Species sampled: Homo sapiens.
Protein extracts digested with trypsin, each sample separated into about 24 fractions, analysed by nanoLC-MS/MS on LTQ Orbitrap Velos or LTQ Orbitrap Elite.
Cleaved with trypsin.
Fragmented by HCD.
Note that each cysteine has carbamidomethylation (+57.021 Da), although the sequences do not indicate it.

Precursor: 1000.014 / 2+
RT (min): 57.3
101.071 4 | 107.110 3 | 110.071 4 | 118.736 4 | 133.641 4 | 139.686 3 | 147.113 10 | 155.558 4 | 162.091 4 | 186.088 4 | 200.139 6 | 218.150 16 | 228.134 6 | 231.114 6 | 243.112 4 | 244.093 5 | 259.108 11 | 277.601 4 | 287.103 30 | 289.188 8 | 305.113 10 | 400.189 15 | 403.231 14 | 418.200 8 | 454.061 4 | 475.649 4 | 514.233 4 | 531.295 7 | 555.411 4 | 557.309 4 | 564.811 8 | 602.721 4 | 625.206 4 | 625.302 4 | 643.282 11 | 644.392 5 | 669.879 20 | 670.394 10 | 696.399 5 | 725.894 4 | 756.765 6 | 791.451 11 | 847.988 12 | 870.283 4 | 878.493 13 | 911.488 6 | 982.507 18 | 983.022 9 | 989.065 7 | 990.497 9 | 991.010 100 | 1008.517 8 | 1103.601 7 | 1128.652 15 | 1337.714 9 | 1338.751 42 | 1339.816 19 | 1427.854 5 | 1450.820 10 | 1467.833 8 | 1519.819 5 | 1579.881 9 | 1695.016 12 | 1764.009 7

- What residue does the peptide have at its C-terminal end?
  Lysine, K.

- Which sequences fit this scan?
  [Acetyl]-FDLNEPLHLSFLQNAAK
Certainty: very strong
Competing matches: -

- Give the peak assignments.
  - y1 +K, 147.11
- y2 +A, 218.15
- y3 +A, 289.19
- y4 +N, 403.23
- y5 +Q, 531.30
- y7 +FL, 791.45
- y10^2 +HLS, 564.81
- y12 +PL, 1338.75
- y12^2, 669.88
- b2 +[Acetyl]-FD, 305.11
- b3 +L, 418.20
- y2-H2O, 200.14
- y13-NH3^2, 725.89
- b2-H2O, 287.10
- b3-H2O, 400.19
- b4-H2O, 514.23
- b5-H2O, 643.28
- a1, 162.09
- prec-H2O^2, 991.01
- NA internal, 186.09
- LN internal, 228.13
- NE internal, 244.09
- imm(Q), 101.07
- imm(H), 110.07

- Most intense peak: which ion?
  The ion at m/z 991.010 is prec-H2O^2, corresponding to the whole peptide after loss of water.